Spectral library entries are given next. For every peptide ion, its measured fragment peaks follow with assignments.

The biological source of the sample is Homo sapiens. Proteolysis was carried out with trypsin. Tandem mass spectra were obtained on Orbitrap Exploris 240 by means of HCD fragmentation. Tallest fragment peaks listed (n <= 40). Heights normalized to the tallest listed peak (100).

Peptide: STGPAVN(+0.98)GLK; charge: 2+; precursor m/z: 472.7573
127.087 20 int(GP-CO)
143.081 19
155.081 19 int(GP)
161.092 50 a2
171.076 18 b2-H2O
189.087 27 b2
228.098 23 b3-H2O
231.444 16
255.142 16
258.686 14
317.217 20 y3
350.206 71 y7(2+)
355.125 21
378.716 52 y8(2+)
432.246 48 y4
455.208 19
463.748 30 precursor-H2O(2+)
531.314 38 y5
602.358 34 y6
699.406 45 y7
756.426 100 y8
Chance of being right: 0.98

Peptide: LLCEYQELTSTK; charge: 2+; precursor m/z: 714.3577
129.102 11 y1-H2O
136.076 12 immonium Y
147.113 11 y1
148.420 6
154.577 6
156.804 7
193.637 7
199.180 73 a2
226.353 45
226.385 68
227.177 35 b2
279.134 12
436.241 10 y4
459.227 8 b4
536.060 7
549.324 8 y5
634.000 7
678.363 16 y6
806.424 20 y7
881.418 8
948.722 8
969.494 25 y8
1098.535 19 y9
1201.537 100 y10
1314.628 13 y11
Chance of being right: 0.99